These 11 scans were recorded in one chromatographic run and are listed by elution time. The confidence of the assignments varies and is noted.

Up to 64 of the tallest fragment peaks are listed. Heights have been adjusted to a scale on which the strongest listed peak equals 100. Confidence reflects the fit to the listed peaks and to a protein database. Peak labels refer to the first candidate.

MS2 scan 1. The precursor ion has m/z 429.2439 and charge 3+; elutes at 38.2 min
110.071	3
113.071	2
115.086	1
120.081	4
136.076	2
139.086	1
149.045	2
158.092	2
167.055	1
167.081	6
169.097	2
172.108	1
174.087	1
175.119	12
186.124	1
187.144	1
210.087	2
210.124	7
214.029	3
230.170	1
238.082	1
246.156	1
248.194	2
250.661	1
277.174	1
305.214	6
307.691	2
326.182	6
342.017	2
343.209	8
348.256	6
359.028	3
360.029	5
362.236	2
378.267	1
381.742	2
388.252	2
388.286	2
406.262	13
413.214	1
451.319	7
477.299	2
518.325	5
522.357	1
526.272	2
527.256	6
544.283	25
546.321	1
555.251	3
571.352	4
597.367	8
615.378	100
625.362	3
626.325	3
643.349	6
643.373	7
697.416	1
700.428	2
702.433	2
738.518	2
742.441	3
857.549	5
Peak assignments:
a4	615.38
y5	544.28
b1	406.26
y1	175.12
y3	343.21
b4	643.37
y3-NH3	326.18
tag ion	305.21
y6	643.35
y5-NH3	527.26
a3	518.33
b5	742.44
b4-H2O	625.36
y6-NH3	626.33
b2	477.30
y1-NH3	158.09
y5-H2O	526.27
a1	378.27
y2	246.16
y3++	172.11
y4-NH3	413.21
b3	546.32
Interpretation: [+304.2071]-TAS[-18.0106]PVNSPAR
Posterior probability: 90%
Matched intensity: 66%

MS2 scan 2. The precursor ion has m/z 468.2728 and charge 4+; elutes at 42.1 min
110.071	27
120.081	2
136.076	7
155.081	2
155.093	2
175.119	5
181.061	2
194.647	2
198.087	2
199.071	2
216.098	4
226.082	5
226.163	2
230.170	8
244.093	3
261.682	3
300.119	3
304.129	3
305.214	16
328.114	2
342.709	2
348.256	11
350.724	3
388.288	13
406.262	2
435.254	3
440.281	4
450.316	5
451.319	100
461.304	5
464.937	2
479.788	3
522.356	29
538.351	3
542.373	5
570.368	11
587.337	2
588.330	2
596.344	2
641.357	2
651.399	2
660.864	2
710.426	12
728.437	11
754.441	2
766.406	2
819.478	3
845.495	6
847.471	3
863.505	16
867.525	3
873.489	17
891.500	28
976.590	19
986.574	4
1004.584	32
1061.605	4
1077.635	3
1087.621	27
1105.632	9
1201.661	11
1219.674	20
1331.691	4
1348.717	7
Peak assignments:
y1	451.32
b6	1004.58
y2	522.36
b5	891.50
imm H	110.07
b7-H2O	1087.62
b8	1219.67
a6	976.59
b5-H2O	873.49
a5	863.51
tag ion	305.21
b4-H2O	710.43
b8-H2O	1201.66
b2	570.37
b4	728.44
b7	1105.63
imm Y	136.08
b9	1348.72
a2	542.37
int. NE-H2O	226.08
b6-H2O	986.57
b9-NH3	1331.69
int. TN	216.10
y2++	261.68
a7	1077.64
int. NE	244.09
y3	651.40
y1++	226.16
int. K[+304.2071]GTY	754.44
int. TN-H2O	198.09
Interpretation: HK[+304.2071]GTYLTNEAK[+304.2071]
Posterior probability: 99%
Matched intensity: 78%

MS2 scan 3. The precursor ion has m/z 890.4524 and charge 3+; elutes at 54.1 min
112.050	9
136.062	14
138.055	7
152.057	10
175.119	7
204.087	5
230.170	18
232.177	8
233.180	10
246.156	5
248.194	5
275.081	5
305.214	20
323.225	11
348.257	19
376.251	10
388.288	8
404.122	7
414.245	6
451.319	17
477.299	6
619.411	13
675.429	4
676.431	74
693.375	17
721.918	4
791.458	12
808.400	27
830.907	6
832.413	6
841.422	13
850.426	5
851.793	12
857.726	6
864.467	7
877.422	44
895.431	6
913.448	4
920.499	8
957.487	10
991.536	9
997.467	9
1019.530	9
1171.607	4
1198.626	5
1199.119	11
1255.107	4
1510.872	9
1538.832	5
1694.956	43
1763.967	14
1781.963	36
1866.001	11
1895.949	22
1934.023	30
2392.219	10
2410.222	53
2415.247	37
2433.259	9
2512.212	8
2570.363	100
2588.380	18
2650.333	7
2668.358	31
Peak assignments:
y4	676.43
b6-H3PO4	877.42
y11	1694.96
b13-H3PO4	1895.95
tag ion	305.21
a1	348.26
y1	451.32
y12-H2O	1763.97
y3	619.41
y5	791.46
b1	376.25
y7	991.54
b13++	997.47
y9	1510.87
y6	920.50
b2	477.30
b10-H2O++	830.91
Interpretation: [+304.2071]-ATT[+79.9663]DN[+0.9840]SPSSK[+304.2071]AEDGPAK[+304.2071]
Posterior probability: 85%
Lower-ranked matches: something else (prob. 15%)
Matched intensity: 34%

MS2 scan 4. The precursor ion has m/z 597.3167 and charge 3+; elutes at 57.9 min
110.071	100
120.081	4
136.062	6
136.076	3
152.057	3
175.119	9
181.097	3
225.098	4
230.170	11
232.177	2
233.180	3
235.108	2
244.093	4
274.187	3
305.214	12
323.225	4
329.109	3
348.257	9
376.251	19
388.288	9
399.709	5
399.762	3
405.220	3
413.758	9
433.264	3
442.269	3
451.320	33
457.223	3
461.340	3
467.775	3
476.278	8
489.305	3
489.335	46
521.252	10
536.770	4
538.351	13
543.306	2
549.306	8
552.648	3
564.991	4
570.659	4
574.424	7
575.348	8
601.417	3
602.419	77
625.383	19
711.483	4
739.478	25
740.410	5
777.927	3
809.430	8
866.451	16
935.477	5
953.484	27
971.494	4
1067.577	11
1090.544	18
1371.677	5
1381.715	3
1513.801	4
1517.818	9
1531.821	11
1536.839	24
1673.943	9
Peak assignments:
imm H	110.07
b3	602.42
b2	489.34
y1	451.32
y7-H3PO4	953.48
b4	739.48
y3	625.38
b1	376.25
y8-H3PO4	1090.54
y6-H3PO4	866.45
y2	538.35
tag ion	305.21
b8-H3PO4	1067.58
a1	348.26
b5++	413.76
y5-H3PO4	809.43
a3	574.42
y4	740.41
int. HS	225.10
a4	711.48
b6++	442.27
a2	461.34
y5-H3PO4++	405.22
b6-H2O++	433.26
Interpretation: [+304.2071]-ALLHSGS[+79.9663]N[+0.9840]SSK[+304.2071]
Posterior probability: 90%
Matched intensity: 69%

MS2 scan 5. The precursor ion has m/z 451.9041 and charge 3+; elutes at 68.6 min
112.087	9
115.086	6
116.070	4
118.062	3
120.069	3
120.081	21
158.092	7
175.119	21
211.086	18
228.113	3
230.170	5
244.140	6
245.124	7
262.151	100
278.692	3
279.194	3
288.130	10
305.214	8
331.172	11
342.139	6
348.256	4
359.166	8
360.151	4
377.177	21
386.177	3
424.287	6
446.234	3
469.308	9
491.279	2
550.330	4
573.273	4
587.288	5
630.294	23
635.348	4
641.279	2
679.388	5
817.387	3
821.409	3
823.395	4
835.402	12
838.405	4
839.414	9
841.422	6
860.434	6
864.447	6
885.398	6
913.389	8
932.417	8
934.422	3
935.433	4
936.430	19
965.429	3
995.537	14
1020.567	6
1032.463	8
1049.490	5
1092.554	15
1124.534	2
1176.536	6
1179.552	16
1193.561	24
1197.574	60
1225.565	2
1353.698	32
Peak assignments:
y2	262.15
prec	1353.70
y6-NH3	630.29
y3	377.18
imm F	120.08
y1	175.12
b7	1092.55
imm R-NH3	112.09
tag ion	305.21
y3-H2O	359.17
y1-NH3	158.09
y2-NH3	245.12
a1	424.29
y8-NH3	885.40
y2-H2O	244.14
a3	679.39
y5-NH3	573.27
y3-NH3	360.15
int. GGRD	386.18
prec-NH3+++	446.23
Interpretation: [+304.2071]-FS[-18.0106]WGGRDSR
Posterior probability: 40%
Lower-ranked matches: something else (prob. 60%)

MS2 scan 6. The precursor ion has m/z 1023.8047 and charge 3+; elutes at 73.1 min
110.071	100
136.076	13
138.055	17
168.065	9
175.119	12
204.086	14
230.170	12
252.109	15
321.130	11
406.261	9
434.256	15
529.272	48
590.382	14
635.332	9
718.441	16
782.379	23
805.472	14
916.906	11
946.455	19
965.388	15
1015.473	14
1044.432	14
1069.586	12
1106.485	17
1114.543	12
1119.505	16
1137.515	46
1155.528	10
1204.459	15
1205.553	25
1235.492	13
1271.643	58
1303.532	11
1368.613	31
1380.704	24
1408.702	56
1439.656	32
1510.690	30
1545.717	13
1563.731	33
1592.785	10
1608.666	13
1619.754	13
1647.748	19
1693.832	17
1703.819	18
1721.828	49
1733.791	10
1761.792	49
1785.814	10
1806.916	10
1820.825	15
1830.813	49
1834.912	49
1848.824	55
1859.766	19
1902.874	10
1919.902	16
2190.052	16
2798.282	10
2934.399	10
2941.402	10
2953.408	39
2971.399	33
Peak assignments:
imm H	110.07
b9	1271.64
b10	1408.70
b13	1721.83
b14	1834.91
y4	529.27
y10-H3PO4	1137.52
y14-H3PO4	1563.73
a10	1380.70
y7-H3PO4	782.38
b13-H2O	1703.82
a13	1693.83
b17	2190.05
b4	718.44
b5	805.47
b3	590.38
y10	1235.49
imm Y	136.08
y1	175.12
b7	1069.59
b12	1592.79
a14	1806.92
b1	406.26
Interpretation: [+304.2071]-TLAQSYTSDHPSELPEEPSS[+79.9663]PQER
Posterior probability: 80%
Lower-ranked matches: [+304.2071]-TLAQSYTSDHPSELPEEPS[+79.9663]SPQER (prob. 15%)
The site of the modification is ambiguous.

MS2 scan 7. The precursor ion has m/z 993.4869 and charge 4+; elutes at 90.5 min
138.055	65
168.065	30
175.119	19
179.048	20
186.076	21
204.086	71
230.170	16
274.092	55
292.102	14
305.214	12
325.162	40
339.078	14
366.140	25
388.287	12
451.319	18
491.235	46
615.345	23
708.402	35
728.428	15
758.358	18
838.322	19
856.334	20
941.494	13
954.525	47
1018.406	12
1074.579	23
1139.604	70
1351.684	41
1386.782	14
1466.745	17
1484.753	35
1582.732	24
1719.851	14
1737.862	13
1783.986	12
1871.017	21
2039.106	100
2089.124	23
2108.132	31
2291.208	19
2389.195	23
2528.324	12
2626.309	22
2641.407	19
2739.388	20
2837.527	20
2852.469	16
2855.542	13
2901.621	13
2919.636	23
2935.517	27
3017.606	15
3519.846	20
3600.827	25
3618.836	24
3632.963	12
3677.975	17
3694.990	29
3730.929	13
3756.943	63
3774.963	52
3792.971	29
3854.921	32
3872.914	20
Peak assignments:
b22-H2O	2935.52
b19	2626.31
y1	179.05
b20	2739.39
b20-H3PO4	2641.41
b21	2852.47
y2	339.08
b22-H3PO4	2855.54
tag ion	305.21
y11	1018.41
b19-H3PO4	2528.32
Interpretation: [+304.2071]-K[+304.2071]LQLGTS[+79.9663]QEGQGQTASHGELLTPTAGGPAAGC[+57.0215]C[+57.0215]
Posterior probability: 25%
Lower-ranked matches: [+304.2071]-K[+304.2071]LQLGT[+79.9663]SQEGQGQTASHGELLTPTAGGPAAGC[+57.0215]C[+57.0215] (prob. 15%); [+304.2071]-K[+304.2071]LQLGTSQEGQGQTAS[+79.9663]HGELLTPTAGGPAAGC[+57.0215]C[+57.0215] (prob. 10%); [+304.2071]-K[+304.2071]LQLGTSQEGQGQT[+79.9663]ASHGELLTPTAGGPAAGC[+57.0215]C[+57.0215] (prob. 5%); something else (prob. 45%)
The site of the modification is ambiguous.

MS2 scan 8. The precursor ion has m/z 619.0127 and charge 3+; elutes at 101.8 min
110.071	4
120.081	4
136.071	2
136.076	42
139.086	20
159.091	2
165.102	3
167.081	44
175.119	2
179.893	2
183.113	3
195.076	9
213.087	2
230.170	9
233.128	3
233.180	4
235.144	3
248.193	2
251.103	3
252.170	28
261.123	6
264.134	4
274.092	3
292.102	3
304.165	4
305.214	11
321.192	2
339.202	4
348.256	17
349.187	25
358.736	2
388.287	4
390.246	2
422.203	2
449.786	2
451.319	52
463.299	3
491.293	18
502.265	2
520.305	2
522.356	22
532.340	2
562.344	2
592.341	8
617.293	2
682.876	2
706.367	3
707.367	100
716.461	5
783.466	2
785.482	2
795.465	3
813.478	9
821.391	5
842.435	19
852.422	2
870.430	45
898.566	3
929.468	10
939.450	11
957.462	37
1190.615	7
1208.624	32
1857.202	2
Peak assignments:
b3	707.37
y1	451.32
b4	870.43
int. S[-18.0106]P	167.08
imm Y	136.08
b5	957.46
y2	522.36
int. S[-18.0106]P-CO	139.09
a4	842.44
b1	491.29
b5-H2O	939.45
tag ion	305.21
a5	929.47
b2	592.34
y4	716.46
int. S[-18.0106]PP	264.13
y6	898.57
a1	463.30
int. YS	251.10
int. LS[-18.0106]	183.11
int. LS[-18.0106]-H2O	165.10
y5	785.48
y4++	358.74
b4-H2O	852.42
y6++	449.79
y10++	682.88
imm W	159.09
Interpretation: [+304.2071]-WTDYSLS[-18.0106]PPAK[+304.2071]
Posterior probability: 90%
Matched intensity: 68%

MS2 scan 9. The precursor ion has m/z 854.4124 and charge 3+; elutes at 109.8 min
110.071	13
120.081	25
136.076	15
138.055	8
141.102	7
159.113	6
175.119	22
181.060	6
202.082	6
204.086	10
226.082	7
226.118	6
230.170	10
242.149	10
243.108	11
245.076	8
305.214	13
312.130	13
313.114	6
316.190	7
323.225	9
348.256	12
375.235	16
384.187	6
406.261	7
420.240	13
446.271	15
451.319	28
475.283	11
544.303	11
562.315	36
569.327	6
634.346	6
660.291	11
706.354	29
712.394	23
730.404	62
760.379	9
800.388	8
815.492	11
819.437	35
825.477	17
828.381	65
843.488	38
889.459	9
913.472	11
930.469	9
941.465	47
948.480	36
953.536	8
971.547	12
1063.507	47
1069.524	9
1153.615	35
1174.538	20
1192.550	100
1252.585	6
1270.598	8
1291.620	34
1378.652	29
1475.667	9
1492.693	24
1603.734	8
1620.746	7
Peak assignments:
y10	1192.55
b5	828.38
b5-H3PO4	730.40
b6	941.47
y9	1063.51
b6-H3PO4	843.49
b3-H3PO4	562.32
y8	948.48
y7	819.44
y11	1291.62
y6	706.35
y12	1378.65
y13	1492.69
y1	175.12
y10-H2O	1174.54
y3	375.24
y4	446.27
tag ion	305.21
b7-H3PO4	971.55
b3	660.29
int. QN	243.11
b2-H2O	475.28
a6	913.47
int. IQ	242.15
b7	1069.52
y8-H2O	930.47
y13-NH3	1475.67
int. ED	245.08
b9	1270.60
y14-NH3	1603.73
a5	800.39
y14	1620.75
b1	406.26
int. NS	202.08
b9-H2O	1252.59
Interpretation: [+304.2071]-TSS[+79.9663]PAIQNSVEDELEMATVR
Posterior probability: 45%
Lower-ranked matches: [+304.2071]-TS[+79.9663]SPAIQNSVEDELEMATVR (prob. 30%); [+304.2071]-TS[+79.9663]SPAIQSNVEDELEMATVR (prob. 20%)

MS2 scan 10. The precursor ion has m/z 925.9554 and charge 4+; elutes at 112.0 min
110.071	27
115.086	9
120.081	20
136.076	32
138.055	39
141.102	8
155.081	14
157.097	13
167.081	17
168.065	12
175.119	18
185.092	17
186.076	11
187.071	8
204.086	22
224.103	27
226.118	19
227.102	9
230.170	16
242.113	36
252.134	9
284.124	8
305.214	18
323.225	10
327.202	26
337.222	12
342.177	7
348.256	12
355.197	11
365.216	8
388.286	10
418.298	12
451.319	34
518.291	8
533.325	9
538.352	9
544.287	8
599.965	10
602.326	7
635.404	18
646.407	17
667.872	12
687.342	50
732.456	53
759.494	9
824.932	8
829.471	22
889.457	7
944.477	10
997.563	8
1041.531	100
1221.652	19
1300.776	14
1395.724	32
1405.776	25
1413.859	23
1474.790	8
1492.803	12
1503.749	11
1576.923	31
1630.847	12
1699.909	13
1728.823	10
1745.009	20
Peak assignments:
y4	732.46
y1	451.32
imm Y	136.08
y3	635.40
tag ion	305.21
b3	646.41
b1	418.30
y2	538.35
b4	759.49
Interpretation: [+304.2071]-LIDLEDS[+79.9663]ADVGDQPGEVGYPGSPAEAPPSK[+304.2071] isolated at M+2
Posterior probability: 30%
Lower-ranked matches: [+304.2071]-LIDLEDSADVGDQPGEVGYPGS[+79.9663]PAEAPPSK[+304.2071] isolated at M+2 (prob. 20%); [+304.2071]-LIDLEDSADVGDQPGEVGY[+79.9663]PGSPAEAPPSK[+304.2071] isolated at M+2 (prob. 10%); something else (prob. 40%)
The site of the modification is ambiguous.

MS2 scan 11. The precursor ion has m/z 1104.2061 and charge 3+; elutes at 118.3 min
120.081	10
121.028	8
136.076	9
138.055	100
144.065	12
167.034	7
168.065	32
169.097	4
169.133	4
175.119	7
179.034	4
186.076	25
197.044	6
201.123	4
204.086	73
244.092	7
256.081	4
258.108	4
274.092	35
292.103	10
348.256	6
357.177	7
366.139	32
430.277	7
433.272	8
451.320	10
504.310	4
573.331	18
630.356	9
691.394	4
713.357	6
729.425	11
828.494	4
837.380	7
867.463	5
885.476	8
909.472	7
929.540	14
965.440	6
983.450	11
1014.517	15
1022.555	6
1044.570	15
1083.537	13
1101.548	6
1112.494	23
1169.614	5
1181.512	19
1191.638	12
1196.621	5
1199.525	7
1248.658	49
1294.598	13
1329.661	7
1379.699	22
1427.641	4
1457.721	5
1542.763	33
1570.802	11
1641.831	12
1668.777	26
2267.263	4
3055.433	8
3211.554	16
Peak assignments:
y12	1248.66
y14	1542.76
b12	1668.78
b7	1112.49
y13	1379.70
b8-H2O	1181.51
b3-H3PO4	573.33
b7-H3PO4	1014.52
y10	1044.57
y9	929.54
b9-H2O	1294.60
y11	1191.64
y15	1641.83
y7	729.43
b12-H3PO4	1570.80
b6	983.45
imm F	120.08
imm Y	136.08
y6	630.36
b6-H3PO4	885.48
b1	433.27
y4	430.28
int. IDQ	357.18
b5-H2O	837.38
int. DQ	244.09
y1	175.12
b10-H3PO4	1329.66
b8	1199.53
b8-H3PO4	1101.55
b6-H2O	965.44
b11-H3PO4	1457.72
b2	504.31
b10	1427.64
int. SI	201.12
y8	828.49
int. QE	258.11
Interpretation: [+304.2071]-QAS[+79.9663]PSQESIDQLVYMGFDTVVAEAALR isolated at M+1
Posterior probability: 99%
Matched intensity: 49%

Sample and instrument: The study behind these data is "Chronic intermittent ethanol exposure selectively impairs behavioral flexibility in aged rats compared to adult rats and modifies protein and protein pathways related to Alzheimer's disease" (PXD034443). The sample was prepared from Rattus norvegicus. The sample: material: hippocampus; time: aged (70 weeks old at start); extract: phosphopeptide enrichment; tmt mix: ethanol gavage and water gavage rats; fraction: 4. Digestion protease: trypsin. Measurements were performed with Q Exactive HF as the instrument.